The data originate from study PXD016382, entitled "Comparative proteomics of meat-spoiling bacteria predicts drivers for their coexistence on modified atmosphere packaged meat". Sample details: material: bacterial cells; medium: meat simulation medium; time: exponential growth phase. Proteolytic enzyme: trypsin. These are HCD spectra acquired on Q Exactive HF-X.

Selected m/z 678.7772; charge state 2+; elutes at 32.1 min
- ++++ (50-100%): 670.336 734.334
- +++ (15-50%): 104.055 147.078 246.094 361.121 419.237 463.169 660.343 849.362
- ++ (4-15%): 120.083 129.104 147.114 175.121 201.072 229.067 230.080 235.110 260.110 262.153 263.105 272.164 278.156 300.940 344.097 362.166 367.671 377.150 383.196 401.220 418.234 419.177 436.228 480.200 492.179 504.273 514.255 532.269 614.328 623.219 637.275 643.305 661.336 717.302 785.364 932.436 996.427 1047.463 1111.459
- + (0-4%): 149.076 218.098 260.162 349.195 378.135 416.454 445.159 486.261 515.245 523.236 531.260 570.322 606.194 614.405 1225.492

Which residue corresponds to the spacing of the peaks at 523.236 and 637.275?
The interval measures 114.039 and matches asparagine (N), residue mass 114.043.

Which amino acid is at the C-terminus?
Arginine (R)

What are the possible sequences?
MNDFDPNNM(ox)SR [99%]

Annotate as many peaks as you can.
175.121 -> y1, 262.153 -> y2, 523.236 -> y4, 637.275 -> y5, 734.334 -> y6, 367.671 -> y6^2, 849.362 -> y7, 996.427 -> y8, 1111.459 -> y9, 1225.492 -> y10, 246.094 -> b2, 361.121 -> b3, 623.219 -> b5, 670.336 -> y6-CH4SO, 717.302 -> y6-NH3, 785.364 -> y7-CH4SO, 932.436 -> y8-CH4SO, 1047.463 -> y9-CH4SO, 229.067 -> b2-NH3, 344.097 -> b3-NH3, 606.194 -> b5-NH3, 218.098 -> a2, 230.080 -> int ND, 235.110 -> int DF-CO, 263.105 -> int DF, 377.150 -> int NDF, 378.135 -> int DFD, 463.169 -> int NNM(ox)S, 492.179 -> int NDFD, 104.055 -> imm(M), 120.083 -> imm(F)

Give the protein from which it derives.
Peptidoglycan-binding protein LysM (KIJ12_07805, A0A9Q3SZ55, Leuconostoc gasicomitatum), residues 1 to 11; number of other genes with the same peptide: 1.

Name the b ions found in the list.
b2, b3 and b5.